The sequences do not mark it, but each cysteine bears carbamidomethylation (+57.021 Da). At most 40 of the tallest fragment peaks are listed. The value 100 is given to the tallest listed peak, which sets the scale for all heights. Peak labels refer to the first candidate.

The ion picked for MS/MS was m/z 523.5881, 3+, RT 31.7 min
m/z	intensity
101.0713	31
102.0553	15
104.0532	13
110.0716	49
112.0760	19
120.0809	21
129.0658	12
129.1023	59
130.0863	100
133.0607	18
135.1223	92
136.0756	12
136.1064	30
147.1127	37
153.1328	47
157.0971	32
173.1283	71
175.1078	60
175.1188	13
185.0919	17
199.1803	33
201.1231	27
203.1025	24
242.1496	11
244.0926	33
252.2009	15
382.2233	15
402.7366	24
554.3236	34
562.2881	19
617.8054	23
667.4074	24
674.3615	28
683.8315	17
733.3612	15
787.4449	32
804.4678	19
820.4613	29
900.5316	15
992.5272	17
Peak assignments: 101.07 imm(Q) | 104.05 imm(M) | 110.07 imm(H) | 135.12 y1-H2O | 136.11 y1-NH3 | 153.13 y1 | 175.11 a2 | 185.09 b2-H2O | 203.10 b2 | 252.20 y2 | 402.74 y7++ | 554.32 y5 | 562.29 y10++ | 617.81 y11-NH3++ | 667.41 y6 | 683.83 y12++ | 787.44 y7-NH3 | 804.47 y7 | 992.53 y9
Likeliest peptide: TTDQMGMHISSQVK(+6) [99%]
Mods: a heavy SILAC label on K14
Calculated mass: 1567.7430 Da
Mass error: -0.3 ppm
Matched intensity: 49%
Bonds covered: 8 of 13
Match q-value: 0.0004
Measured neutral mass: 1567.742 Da

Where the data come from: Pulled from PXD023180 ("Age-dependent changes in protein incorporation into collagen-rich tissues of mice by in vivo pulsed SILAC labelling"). Sample source (organism): Mus musculus. Sample conditions: treatment: pulsed SILAC heavy lysine diet. Proteins were proteolysed with trypsin. Fragmented using HCD.